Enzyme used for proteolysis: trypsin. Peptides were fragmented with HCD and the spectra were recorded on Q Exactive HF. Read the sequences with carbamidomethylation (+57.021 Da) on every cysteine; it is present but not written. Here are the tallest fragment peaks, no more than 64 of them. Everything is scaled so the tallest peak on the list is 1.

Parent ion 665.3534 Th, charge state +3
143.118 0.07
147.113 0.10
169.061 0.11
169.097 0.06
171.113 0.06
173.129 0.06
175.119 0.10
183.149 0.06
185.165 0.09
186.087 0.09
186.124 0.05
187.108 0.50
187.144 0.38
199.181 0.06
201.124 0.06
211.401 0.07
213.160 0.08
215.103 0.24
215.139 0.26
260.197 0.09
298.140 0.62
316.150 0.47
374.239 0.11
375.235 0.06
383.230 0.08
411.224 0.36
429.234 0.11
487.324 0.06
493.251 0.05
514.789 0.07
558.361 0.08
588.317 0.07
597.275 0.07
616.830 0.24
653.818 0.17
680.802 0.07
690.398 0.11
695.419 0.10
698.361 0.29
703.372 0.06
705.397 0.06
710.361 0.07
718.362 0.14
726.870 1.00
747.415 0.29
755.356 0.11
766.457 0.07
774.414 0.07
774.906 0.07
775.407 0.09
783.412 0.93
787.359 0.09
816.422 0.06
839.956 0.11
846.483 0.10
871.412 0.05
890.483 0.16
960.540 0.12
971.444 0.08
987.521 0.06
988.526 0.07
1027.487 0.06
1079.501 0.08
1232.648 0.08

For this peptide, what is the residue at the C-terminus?
Lysine, K.

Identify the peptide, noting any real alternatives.
N[Deamidated]VTIIGYGSQGHAHALNLK
Confidence: 0.99
Runners-up: none

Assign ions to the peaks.
int IG-CO 143.118, y1 147.113, int IG 171.113, int VT-CO 173.129, int QG 186.087, a2 187.108, int TI-CO 187.144, int VT 201.124, b2 215.103, int TI 215.139, y2 260.197, b3-H2O 298.140, b3 316.150, y3 374.239, b4-H2O 411.224, b4 429.234, y4 487.324, y5 558.361, y11²⁺ 588.317, y12²⁺ 616.830, y6 695.419, y13²⁺ 698.361, y14-NH3²⁺ 718.362, y14²⁺ 726.870, y7 766.457, y15-H2O²⁺ 774.414, y15-NH3²⁺ 774.906, y15-NH3²⁺+i 775.407, y15²⁺ 783.412, y16²⁺ 839.956, y17²⁺ 890.483, y9 960.540, y12 1232.648

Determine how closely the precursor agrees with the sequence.
The theoretical value, m/z 665.3533, yields a relative error of +0.1 ppm.

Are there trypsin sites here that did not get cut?
There are none.

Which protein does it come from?
Ketol-acid reductoisomerase (NADP(+)) (ilvC, Q0KCU2), residues 18 to 36.

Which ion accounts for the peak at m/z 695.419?
The peak at m/z 695.419 is y6: the last 6 residues (HALNLK), charge 1+.